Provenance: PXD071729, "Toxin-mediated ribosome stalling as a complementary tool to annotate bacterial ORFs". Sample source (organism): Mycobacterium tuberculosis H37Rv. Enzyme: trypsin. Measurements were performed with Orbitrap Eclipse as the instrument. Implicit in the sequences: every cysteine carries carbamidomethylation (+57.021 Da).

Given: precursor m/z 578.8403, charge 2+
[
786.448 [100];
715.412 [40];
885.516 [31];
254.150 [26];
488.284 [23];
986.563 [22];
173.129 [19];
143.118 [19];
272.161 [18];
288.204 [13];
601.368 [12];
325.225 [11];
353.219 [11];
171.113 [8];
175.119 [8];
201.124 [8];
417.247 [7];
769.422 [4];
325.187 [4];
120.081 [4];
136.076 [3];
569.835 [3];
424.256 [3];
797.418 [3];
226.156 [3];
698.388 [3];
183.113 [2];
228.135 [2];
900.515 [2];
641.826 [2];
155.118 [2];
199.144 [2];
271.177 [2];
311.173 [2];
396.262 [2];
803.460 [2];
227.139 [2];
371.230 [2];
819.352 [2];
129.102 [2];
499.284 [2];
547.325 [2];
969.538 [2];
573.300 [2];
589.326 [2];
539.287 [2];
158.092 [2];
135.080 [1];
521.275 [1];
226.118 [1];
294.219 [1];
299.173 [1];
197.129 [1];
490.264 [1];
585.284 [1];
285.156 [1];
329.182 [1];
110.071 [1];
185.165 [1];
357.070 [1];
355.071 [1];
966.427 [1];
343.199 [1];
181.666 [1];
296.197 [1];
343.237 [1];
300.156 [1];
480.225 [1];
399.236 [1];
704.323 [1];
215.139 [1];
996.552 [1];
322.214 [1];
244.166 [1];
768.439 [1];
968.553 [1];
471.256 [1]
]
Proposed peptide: GLTVANLAELR
Match confidence: 99%
Modifications: none; Molecular formula: C50H89N15O16; Bonds covered: 9 of 10; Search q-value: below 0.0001; Organism: Mycobacterium tuberculosis; Observed mass: 1155.666 Da; Order taken from the database: G1-L2
Explained peaks:
143.118  a2
158.092  y1-NH3
171.113  b2
173.129  internal TV-CO
175.119  y1
183.113  internal TV-H2O
197.129  internal LT-H2O
201.124  internal TV
215.139  internal LT
228.135  internal NL
244.166  a3
254.150  b3-H2O
271.177  y2-NH3
272.161  b3
285.156  internal VAN
288.204  y2
299.173  internal ANL
343.237  a4
353.219  b4-H2O
371.230  b4
399.236  y3-H2O
417.247  y3
424.256  b5-H2O
471.256  y4-NH3
488.284  y4
539.287  b6-NH3
569.835  prec-H2O++
601.368  y5
698.388  y6-NH3
715.412  y6
768.439  y7-H2O
769.422  y7-NH3
786.448  y7
885.516  y8
968.553  y9-H2O
969.538  y9-NH3
986.563  y9